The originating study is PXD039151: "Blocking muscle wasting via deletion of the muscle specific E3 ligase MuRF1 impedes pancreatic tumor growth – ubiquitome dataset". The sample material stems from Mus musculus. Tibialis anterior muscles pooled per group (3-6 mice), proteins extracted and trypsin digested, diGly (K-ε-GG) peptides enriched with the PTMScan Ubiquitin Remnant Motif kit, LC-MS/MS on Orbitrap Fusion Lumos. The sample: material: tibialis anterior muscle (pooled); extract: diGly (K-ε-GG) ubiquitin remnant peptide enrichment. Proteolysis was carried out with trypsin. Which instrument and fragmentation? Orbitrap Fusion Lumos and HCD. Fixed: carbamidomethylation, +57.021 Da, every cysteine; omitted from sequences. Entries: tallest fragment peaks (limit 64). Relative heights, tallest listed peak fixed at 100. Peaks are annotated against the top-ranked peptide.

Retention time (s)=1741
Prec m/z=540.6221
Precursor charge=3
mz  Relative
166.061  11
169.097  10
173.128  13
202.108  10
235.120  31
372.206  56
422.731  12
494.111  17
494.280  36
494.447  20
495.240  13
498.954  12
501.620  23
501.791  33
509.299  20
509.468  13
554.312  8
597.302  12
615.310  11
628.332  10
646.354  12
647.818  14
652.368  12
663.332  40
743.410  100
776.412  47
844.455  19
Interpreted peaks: {"169.097": "PA internal", "235.120": "b2+", "372.206": "y5++", "422.731": "y6++", "495.240": "b4+", "554.312": "y9-H2O++", "597.302": "PEQK(+114.04) internal", "646.354": "y4+", "663.332": "b6+", "743.410": "y5+", "776.412": "b7+", "844.455": "y6+"}
Peptide matches:
1) PHPYPALTPEQK(+114.04)K [95%]
PTMs: a diglycine remnant of ubiquitin on K12
Mass error: -1.4 ppm
Matched intensity: 59%
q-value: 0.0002
Order not fixed by the main ion series: P1-H2, P3-Y4, P5-A6, E10-K13